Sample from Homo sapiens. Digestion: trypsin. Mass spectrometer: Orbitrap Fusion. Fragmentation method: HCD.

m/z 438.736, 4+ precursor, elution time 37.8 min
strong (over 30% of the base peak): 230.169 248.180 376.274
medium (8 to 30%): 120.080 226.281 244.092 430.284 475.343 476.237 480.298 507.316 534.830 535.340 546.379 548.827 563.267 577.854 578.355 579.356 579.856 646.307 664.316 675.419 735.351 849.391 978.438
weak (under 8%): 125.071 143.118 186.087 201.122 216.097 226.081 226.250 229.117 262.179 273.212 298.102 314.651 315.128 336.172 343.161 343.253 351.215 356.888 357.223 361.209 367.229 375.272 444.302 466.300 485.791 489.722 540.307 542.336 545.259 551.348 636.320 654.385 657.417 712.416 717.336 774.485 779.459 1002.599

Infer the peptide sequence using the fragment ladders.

Precursor neutral mass is 1750.915 Da (m/z 438.736, charge state 4+).

y series, C-terminal end first, starting from the mass of water plus a proton (19.018):
y1 376.274: +357.256 = K(+229.16)
y2 475.343: +99.069 = V
y3 546.379: +71.036 = A
y4 675.419: +129.040 = E
y5 774.485: +99.066 = V
Last y ion to whole peptide (MH+): 977.44 = residues not identified by this step

Series: b; read from: N-terminus; start: a proton (1.007):
b1 361.209: +360.202 = M with the terminal +229.16
b2 476.237: +115.028 = D
b3 563.267: +87.030 = S
b4 664.316: +101.049 = T
b5 735.351: +71.035 = A
b6 849.391: +114.040 = N
b7 978.438: +129.047 = E

Spectrum assigned to (+229.16)-MDSTANEVEAVK(+229.16) (calc. 1750.918 Da).

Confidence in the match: 0.99
Peak annotations: internal AN at 186.09; internal EV-CO at 201.12; internal NE-CO at 216.10; internal NE-H2O at 226.08; internal EV at 229.12; tag ion at 230.17; internal NE at 244.09; internal ANE at 315.13; internal NEV at 343.16; b1+ at 361.21; y1+ at 376.27; y2+ at 475.34; b2+ at 476.24; b3-H2O+ at 545.26; y3+ at 546.38; b3+ at 563.27; a4+ at 636.32; b4-H2O+ at 646.31; y4-H2O+ at 657.42; b4+ at 664.32; y4+ at 675.42; b5-H2O+ at 717.34; b5+ at 735.35; y5+ at 774.49; b6+ at 849.39; b7+ at 978.44